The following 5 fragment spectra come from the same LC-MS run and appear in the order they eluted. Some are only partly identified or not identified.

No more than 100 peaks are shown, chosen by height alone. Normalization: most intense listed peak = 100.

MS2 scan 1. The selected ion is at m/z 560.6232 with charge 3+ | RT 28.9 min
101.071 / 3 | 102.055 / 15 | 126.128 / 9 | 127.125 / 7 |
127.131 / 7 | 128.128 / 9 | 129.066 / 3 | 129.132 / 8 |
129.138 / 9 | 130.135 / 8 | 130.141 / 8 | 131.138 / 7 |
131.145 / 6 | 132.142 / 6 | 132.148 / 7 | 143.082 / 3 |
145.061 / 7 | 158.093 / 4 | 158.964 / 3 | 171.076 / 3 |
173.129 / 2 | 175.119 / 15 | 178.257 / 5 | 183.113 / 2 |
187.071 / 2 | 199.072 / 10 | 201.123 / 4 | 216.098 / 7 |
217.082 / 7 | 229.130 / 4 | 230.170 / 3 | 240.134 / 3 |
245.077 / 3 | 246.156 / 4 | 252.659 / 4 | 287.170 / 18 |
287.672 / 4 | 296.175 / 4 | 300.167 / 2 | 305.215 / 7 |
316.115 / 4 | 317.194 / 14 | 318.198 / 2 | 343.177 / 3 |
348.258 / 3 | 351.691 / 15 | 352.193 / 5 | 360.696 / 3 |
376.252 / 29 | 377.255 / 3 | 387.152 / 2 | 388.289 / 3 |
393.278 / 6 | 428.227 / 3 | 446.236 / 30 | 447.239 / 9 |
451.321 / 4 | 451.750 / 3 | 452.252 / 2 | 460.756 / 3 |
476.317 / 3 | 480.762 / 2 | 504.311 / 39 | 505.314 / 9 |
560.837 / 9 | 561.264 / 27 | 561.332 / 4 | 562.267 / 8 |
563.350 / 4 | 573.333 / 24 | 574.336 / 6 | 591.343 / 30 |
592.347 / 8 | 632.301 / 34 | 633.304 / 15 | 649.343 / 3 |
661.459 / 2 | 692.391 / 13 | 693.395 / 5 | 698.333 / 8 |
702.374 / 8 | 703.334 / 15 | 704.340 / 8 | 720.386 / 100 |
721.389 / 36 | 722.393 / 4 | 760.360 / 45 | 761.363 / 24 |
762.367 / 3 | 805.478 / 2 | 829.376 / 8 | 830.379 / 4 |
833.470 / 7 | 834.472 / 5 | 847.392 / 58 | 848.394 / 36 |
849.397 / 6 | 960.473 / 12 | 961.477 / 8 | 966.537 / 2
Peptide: (+304.21)-AQSELSGAADEAAR, probability 0.99
Peak assignments:
101.07 imm. Q
102.06 imm. E
126.13 reporter ion
127.13 reporter ion
127.13 reporter ion
128.13 reporter ion
129.07 internal GA
129.13 reporter ion
129.14 reporter ion
130.14 reporter ion
130.14 reporter ion
131.14 reporter ion
131.15 reporter ion
132.14 reporter ion
132.15 reporter ion
143.08 internal AA
145.06 internal SG
158.09 y1-NH3
173.13 internal LS-CO
175.12 y1
183.11 internal LS-H2O
187.07 internal AD
199.07 internal SE-H2O
201.12 internal LS
216.10 internal QS
217.08 internal SE
229.13 y2-NH3
245.08 internal DE
246.16 y2
300.17 y3-NH3
305.22 intact tag
316.12 internal ADE
317.19 y3
318.20 y3+i
348.26 a1
376.25 b1
377.26 b1+i
387.15 internal AADE
428.23 y4-H2O
446.24 y4
447.24 y4+i
476.32 a2
504.31 b2
505.31 b2+i
563.35 a3
573.33 b3-H2O
574.34 b3-H2O+i
591.34 b3
592.35 b3+i
632.30 y6
633.30 y6+i
692.39 a4
693.40 a4+i
702.37 b4-H2O
703.33 y7
704.34 y7+i
720.39 b4
721.39 b4+i
722.39 b4+2i
760.36 y8
761.36 y8+i
762.37 y8+2i
805.48 a5
829.38 y9-H2O
830.38 y9-H2O+i
833.47 b5
834.47 b5+i
847.39 y9
848.39 y9+i
849.40 y9+2i
960.47 y10
961.48 y10+i

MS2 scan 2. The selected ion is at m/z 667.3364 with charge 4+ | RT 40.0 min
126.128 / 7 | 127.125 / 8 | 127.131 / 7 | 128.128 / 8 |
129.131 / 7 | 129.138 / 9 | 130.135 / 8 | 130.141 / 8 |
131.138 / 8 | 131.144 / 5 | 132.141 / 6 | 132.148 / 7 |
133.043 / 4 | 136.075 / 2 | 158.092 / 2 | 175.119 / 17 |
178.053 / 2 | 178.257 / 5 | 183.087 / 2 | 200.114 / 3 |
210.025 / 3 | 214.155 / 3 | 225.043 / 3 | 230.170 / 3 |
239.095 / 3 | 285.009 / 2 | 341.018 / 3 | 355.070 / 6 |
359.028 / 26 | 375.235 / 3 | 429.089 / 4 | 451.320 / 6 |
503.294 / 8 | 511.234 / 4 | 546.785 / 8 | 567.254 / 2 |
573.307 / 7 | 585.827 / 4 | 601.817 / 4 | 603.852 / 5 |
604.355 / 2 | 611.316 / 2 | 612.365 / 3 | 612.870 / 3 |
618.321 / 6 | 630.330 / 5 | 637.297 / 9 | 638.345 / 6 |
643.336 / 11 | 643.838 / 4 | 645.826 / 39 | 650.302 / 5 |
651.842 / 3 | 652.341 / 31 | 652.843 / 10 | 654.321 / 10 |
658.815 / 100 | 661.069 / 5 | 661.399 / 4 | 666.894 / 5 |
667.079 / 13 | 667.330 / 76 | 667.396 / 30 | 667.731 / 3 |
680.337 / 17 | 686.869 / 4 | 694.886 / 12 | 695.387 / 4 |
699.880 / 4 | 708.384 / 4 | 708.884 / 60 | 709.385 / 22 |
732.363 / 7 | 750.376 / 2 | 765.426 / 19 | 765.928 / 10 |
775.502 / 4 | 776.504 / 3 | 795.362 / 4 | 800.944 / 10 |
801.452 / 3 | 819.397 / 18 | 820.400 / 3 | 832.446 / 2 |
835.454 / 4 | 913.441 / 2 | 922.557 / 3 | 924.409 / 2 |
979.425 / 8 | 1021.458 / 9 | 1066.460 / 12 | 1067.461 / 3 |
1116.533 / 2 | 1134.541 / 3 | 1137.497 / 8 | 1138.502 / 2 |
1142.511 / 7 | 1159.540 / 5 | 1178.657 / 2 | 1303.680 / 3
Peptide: (+304.21)-MVRPNQDGTLIASC(+57.02)SNDQTVR, probability 0.99
Peak assignments:
126.13 reporter ion
127.13 reporter ion
127.13 reporter ion
128.13 reporter ion
129.13 reporter ion
129.14 reporter ion
130.14 reporter ion
130.14 reporter ion
131.14 reporter ion
131.14 reporter ion
132.14 reporter ion
132.15 reporter ion
133.04 imm. C(cam)
158.09 y1-NH3
175.12 y1
375.24 y3
503.29 y4
573.31 b7^2
601.82 b8^2
618.32 y5
643.34 b9-H2O^2
643.84 b9-H2O^2+i
652.34 b9^2
652.84 b9^2+i
699.88 b10-H2O^2
708.88 b10^2
709.39 b10^2+i
732.36 y6
765.43 b11^2
765.93 b11^2+i
800.94 b12^2
801.45 b12^2+i
819.40 y7
820.40 y7+i
835.45 b13-H2O^2
979.43 y8
1066.46 y9
1067.46 y9+i
1137.50 y10
1138.50 y10+i
1303.68 b9

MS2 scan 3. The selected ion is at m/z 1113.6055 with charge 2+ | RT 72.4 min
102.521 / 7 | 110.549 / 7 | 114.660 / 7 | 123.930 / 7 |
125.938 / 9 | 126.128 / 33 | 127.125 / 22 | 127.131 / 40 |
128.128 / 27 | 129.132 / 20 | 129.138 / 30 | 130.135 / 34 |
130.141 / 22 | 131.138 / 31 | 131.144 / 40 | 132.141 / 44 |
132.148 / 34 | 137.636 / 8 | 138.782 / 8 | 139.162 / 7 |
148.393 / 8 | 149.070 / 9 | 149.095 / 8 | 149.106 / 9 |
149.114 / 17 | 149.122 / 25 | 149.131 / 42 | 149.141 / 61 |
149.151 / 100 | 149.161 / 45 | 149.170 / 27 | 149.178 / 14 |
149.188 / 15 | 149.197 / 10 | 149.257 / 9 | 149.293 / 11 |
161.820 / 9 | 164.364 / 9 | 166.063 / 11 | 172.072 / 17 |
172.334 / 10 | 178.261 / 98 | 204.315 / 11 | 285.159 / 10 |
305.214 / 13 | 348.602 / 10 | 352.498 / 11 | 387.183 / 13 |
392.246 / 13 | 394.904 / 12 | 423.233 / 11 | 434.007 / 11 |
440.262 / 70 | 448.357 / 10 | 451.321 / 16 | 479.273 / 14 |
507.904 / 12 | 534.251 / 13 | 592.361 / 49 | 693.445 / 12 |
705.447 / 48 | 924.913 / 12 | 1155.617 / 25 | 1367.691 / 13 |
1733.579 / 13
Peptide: (+304.21)-SSLIPDGNAMENLEK(+304.21), probability 0.90
Peak assignments:
126.13 reporter ion
127.13 reporter ion
127.13 reporter ion
128.13 reporter ion
129.13 reporter ion
129.14 reporter ion
130.14 reporter ion
130.14 reporter ion
131.14 reporter ion
131.14 reporter ion
132.14 reporter ion
132.15 reporter ion
305.21 intact tag
392.25 b1
451.32 y1
479.27 b2
592.36 b3
693.45 y3
705.45 b4

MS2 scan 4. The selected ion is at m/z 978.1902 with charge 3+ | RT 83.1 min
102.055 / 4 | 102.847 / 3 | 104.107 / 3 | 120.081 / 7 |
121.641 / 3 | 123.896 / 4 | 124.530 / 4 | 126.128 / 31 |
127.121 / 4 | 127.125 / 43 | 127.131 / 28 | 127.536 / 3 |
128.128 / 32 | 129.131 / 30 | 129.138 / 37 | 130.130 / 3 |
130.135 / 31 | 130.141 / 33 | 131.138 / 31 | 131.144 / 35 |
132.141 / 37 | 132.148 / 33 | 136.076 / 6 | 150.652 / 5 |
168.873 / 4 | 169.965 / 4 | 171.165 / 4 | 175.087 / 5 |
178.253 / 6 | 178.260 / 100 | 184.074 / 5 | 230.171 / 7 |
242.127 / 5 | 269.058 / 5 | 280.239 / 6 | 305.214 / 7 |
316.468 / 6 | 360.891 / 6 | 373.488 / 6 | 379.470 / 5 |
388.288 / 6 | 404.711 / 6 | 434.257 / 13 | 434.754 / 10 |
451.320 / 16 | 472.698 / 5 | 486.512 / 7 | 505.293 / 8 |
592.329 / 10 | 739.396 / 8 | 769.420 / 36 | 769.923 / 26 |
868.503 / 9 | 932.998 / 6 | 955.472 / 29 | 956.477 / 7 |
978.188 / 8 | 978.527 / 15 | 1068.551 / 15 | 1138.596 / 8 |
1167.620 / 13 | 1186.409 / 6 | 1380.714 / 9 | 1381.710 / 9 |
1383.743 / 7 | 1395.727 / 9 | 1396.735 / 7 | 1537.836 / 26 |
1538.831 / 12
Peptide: (+304.21)-EASFSELVLDPGTSVIDTC(+57.02)RK(+304.21), probability 0.99
Peak assignments:
102.06 imm. E
120.08 imm. F
126.13 reporter ion
127.12 reporter ion
127.13 reporter ion
127.13 reporter ion
128.13 reporter ion
129.13 reporter ion
129.14 reporter ion
130.13 reporter ion
130.14 reporter ion
130.14 reporter ion
131.14 reporter ion
131.14 reporter ion
132.14 reporter ion
132.15 reporter ion
305.21 intact tag
434.26 b1
451.32 y1
505.29 b2
592.33 b3
739.40 b4
769.42 y11^2
769.92 y11^2+i
868.50 y4
933.00 y14^2
955.47 b6
956.48 b6+i
978.19 parent^3
978.53 parent^3+i
1068.55 b7
1167.62 b8
1383.74 y9
1395.73 b10
1396.74 b10+i
1537.84 y11
1538.83 y11+i

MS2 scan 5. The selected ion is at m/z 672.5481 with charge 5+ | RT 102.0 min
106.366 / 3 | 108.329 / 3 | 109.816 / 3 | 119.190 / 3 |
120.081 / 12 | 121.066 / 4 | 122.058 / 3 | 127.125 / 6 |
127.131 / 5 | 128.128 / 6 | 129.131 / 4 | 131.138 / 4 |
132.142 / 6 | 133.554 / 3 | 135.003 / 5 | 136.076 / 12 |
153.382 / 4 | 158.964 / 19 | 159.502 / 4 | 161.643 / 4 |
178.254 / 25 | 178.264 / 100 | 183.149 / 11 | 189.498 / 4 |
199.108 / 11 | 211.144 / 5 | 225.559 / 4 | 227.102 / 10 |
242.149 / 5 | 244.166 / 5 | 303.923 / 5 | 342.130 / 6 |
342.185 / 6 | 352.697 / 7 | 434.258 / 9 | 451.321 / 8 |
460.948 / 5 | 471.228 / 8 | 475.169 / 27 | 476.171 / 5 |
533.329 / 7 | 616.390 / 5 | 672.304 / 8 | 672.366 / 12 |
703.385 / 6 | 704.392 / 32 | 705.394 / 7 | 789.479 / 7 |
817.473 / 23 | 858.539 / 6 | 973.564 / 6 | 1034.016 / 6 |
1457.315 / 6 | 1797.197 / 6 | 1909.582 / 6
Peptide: (+304.21)-EVNGLPIMESNYFDPSK(+304.21)IQLPEDD, probability 0.60
Peak assignments:
120.08 imm. F
127.13 reporter ion
127.13 reporter ion
128.13 reporter ion
129.13 reporter ion
131.14 reporter ion
132.14 reporter ion
136.08 imm. Y
342.13 internal PED
342.19 internal PIM
434.26 b1
471.23 internal PIME
475.17 y4
476.17 y4+i
533.33 b2
672.30 internal PIMESN
704.39 b4
705.39 b4+i
789.48 a5
817.47 b5
858.54 internal PSK(+304.21)IQ

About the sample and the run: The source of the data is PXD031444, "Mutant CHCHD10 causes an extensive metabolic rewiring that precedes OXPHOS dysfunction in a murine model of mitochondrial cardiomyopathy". Species of origin: Mus musculus. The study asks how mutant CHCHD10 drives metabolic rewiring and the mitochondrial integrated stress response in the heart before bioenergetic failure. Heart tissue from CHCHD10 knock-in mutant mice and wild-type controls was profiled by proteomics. The sample: material: heart. Protease for the digest: trypsin. Precursors were fragmented using HCD; instrument: Orbitrap Fusion Lumos.